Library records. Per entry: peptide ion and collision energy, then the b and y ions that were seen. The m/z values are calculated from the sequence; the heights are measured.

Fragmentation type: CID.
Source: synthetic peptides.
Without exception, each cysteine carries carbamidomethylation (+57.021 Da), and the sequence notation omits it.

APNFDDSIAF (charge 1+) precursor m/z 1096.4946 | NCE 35
m/z 430.208, Int. 0.053 (b4)
m/z 545.235, Int. 0.147 (b5)
m/z 552.266, Int. 0.021 (y5)
m/z 660.262, Int. 0.368 (b6)
m/z 667.293, Int. 0.042 (y6)
m/z 747.294, Int. 0.105 (b7)
m/z 814.362, Int. 0.137 (y7)
m/z 860.378, Int. 1.000 (b8)
m/z 928.405, Int. 0.084 (y8)
m/z 931.416, Int. 0.916 (b9)
m/z 1025.457, Int. 0.105 (y9)

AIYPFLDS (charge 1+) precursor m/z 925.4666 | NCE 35
m/z 578.282, Int. 1.000 (y5)
m/z 592.313, Int. 0.060 (b5)
m/z 705.397, Int. 0.420 (b6)
m/z 741.345, Int. 0.480 (y6)
m/z 820.424, Int. 0.230 (b7)

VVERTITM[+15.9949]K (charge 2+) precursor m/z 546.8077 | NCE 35
m/z 199.144, Int. 0.222 (b2)
m/z 294.148, Int. 0.289 (y2)
m/z 328.187, Int. 0.044 (b3)
m/z 383.218, Int. 0.378 (y6^2)
m/z 395.196, Int. 0.489 (y3)
m/z 400.237, Int. 0.067 (b7^2)
m/z 447.739, Int. 0.511 (y7^2)
m/z 473.755, Int. 0.133 (b8^2)
m/z 484.288, Int. 0.311 (b4)
m/z 497.273, Int. 0.667 (y8^2)
m/z 508.280, Int. 0.111 (y4)
m/z 585.336, Int. 0.178 (b5)
m/z 609.328, Int. 0.133 (y5)
m/z 698.420, Int. 1.000 (b6)
m/z 765.429, Int. 0.289 (y6)
m/z 799.467, Int. 0.867 (b7)
m/z 894.471, Int. 0.600 (y7)
m/z 946.503, Int. 0.733 (b8)
m/z 993.540, Int. 0.044 (y8)

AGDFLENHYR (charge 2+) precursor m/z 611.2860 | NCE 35
m/z 175.119, Int. 0.020 (y1)
m/z 244.093, Int. 0.080 (b3)
m/z 338.182, Int. 0.010 (y2)
m/z 391.161, Int. 0.140 (b4)
m/z 442.698, Int. 0.020 (b8^2)
m/z 475.241, Int. 0.030 (y3)
m/z 489.743, Int. 0.040 (y7^2)
m/z 504.245, Int. 0.170 (b5)
m/z 524.230, Int. 0.030 (b9^2)
m/z 547.257, Int. 0.050 (y8^2)
m/z 575.767, Int. 0.050 (y9^2)
m/z 589.284, Int. 0.230 (y4)
m/z 633.288, Int. 0.010 (b6)
m/z 718.327, Int. 1.000 (y5)
m/z 747.331, Int. 0.020 (b7)
m/z 831.411, Int. 0.070 (y6)
m/z 978.479, Int. 0.070 (y7)
m/z 1047.453, Int. 0.020 (b9)
m/z 1093.506, Int. 0.030 (y8)

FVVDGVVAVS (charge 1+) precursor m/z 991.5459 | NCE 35
m/z 461.239, Int. 0.010 (b4)
m/z 474.292, Int. 0.010 (y5)
m/z 518.261, Int. 0.020 (b5)
m/z 617.329, Int. 0.090 (b6)
m/z 646.341, Int. 0.010 (y7)
m/z 716.398, Int. 0.190 (b7)
m/z 745.409, Int. 0.020 (y8)
m/z 787.435, Int. 0.620 (b8)
m/z 844.477, Int. 0.050 (y9)
m/z 886.503, Int. 1.000 (b9)

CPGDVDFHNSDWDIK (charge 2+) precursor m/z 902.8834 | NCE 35
m/z 258.091, Int. 0.029 (b2)
m/z 260.197, Int. 0.086 (y2)
m/z 315.112, Int. 0.057 (b3)
m/z 375.224, Int. 0.086 (y3)
m/z 430.139, Int. 0.171 (b4)
m/z 439.206, Int. 0.029 (y7^2)
m/z 464.685, Int. 0.057 (b8^2)
m/z 507.736, Int. 0.029 (y8^2)
m/z 521.706, Int. 0.086 (b9^2)
m/z 529.208, Int. 0.114 (b5)
m/z 561.303, Int. 0.486 (y4)
m/z 565.222, Int. 0.086 (b10^2)
m/z 581.270, Int. 0.114 (y9^2)
m/z 622.735, Int. 0.086 (b11^2)
m/z 638.783, Int. 0.114 (y10^2)
m/z 644.234, Int. 0.257 (b6)
m/z 676.330, Int. 0.114 (y5)
m/z 688.318, Int. 0.257 (y11^2)
m/z 715.775, Int. 0.086 (b12^2)
m/z 745.831, Int. 0.143 (y12^2)
m/z 763.362, Int. 0.171 (y6)
m/z 773.289, Int. 0.514 (b13^2)
m/z 774.342, Int. 1.000 (y13^2)
m/z 791.303, Int. 0.114 (b7)
m/z 822.868, Int. 0.257 (y14^2)
m/z 829.831, Int. 0.229 (b14^2)
m/z 877.405, Int. 0.229 (y7)
m/z 928.362, Int. 0.114 (b8)
m/z 1014.464, Int. 0.257 (y8)
m/z 1042.405, Int. 0.143 (b9)
m/z 1129.437, Int. 0.029 (b10)
m/z 1161.532, Int. 0.314 (y9)
m/z 1244.464, Int. 0.286 (b11)
m/z 1276.559, Int. 0.314 (y10)
m/z 1375.628, Int. 0.171 (y11)
m/z 1430.543, Int. 0.057 (b12)
m/z 1490.655, Int. 0.057 (y12)
m/z 1545.570, Int. 0.286 (b13)
m/z 1547.676, Int. 0.057 (y13)
m/z 1658.654, Int. 0.057 (b14)

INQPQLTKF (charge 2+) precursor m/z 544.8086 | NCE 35
m/z 166.086, Int. 0.220 (y1)
m/z 228.134, Int. 0.200 (b2)
m/z 294.181, Int. 0.260 (y2)
m/z 318.689, Int. 0.040 (y5^2)
m/z 356.193, Int. 0.340 (b3)
m/z 367.216, Int. 0.040 (y6^2)
m/z 395.229, Int. 0.200 (y3)
m/z 431.245, Int. 0.100 (y7^2)
m/z 453.246, Int. 0.340 (b4)
m/z 462.269, Int. 0.740 (b8^2)
m/z 488.267, Int. 0.240 (y8^2)
m/z 508.313, Int. 0.200 (y4)
m/z 581.304, Int. 0.120 (b5)
m/z 636.372, Int. 0.060 (y5)
m/z 694.388, Int. 0.200 (b6)
m/z 733.424, Int. 1.000 (y6)
m/z 795.436, Int. 0.280 (b7)
m/z 861.483, Int. 0.260 (y7)
m/z 923.531, Int. 0.320 (b8)
m/z 975.526, Int. 0.060 (y8)

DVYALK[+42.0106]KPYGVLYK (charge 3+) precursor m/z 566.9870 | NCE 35
m/z 215.103, Int. 0.080 (b2)
m/z 378.166, Int. 0.040 (b3)
m/z 420.237, Int. 0.040 (y7^2)
m/z 430.747, Int. 0.030 (b7^2)
m/z 449.203, Int. 0.050 (b4)
m/z 484.284, Int. 0.050 (y8^2)
m/z 560.805, Int. 0.010 (b9^2)
m/z 625.879, Int. 0.160 (y10^2)
m/z 661.398, Int. 0.240 (y11^2)
m/z 732.393, Int. 0.030 (b6)
m/z 742.929, Int. 1.000 (y12^2)
m/z 839.466, Int. 0.060 (y7)